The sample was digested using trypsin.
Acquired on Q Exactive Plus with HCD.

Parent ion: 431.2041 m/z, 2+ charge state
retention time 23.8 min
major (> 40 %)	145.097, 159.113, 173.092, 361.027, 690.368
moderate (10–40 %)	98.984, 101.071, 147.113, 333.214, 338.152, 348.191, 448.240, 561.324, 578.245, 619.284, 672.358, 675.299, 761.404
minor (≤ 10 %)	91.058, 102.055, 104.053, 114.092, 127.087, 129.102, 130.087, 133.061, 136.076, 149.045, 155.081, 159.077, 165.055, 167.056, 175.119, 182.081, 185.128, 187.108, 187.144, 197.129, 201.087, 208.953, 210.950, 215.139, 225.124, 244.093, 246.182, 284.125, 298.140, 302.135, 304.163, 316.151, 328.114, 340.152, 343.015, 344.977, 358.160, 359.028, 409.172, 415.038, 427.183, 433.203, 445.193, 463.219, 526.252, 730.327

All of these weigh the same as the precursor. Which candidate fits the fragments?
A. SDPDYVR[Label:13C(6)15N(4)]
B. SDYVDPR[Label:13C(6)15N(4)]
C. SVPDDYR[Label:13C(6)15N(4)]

Choice C, SVPDDYR[Label:13C(6)15N(4)].

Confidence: 99%
Matched peaks: 136.076 imm Y | 159.113 a2 | 185.128 y1 | 187.108 b2 | 328.114 internal PDD | 338.152 y5^2 | 348.191 y2 | 427.183 internal VPDD | 463.219 y3 | 578.245 y4 | 675.299 y5